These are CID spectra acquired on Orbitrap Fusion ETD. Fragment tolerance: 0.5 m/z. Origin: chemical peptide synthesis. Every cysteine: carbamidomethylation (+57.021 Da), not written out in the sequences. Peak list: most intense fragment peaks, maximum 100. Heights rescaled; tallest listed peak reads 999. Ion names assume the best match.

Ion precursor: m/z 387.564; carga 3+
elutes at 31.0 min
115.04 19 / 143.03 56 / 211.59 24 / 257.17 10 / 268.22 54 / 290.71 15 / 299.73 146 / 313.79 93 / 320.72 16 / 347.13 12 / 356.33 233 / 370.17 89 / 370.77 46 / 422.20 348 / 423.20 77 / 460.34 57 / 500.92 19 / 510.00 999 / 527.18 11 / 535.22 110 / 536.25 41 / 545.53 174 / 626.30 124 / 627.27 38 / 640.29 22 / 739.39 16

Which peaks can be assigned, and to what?
422.20 [y3 +FQK]; 211.59 [y3++]; 535.22 [y4 +I]; 268.22 [y4++]; 460.34 [y7++ +RDL]; 510.00 [y8++ +V]; 545.53 [y9++ +A]; 143.03 [b2 +AA]; 626.30 [b6]; 313.79 [b6++]; 739.39 [b7 +I]; 370.17 [b7++ or a4]; 423.20 [y3 isotope]; 627.27 [b6 isotope]

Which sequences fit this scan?
AAVRDLIFQK (0.99)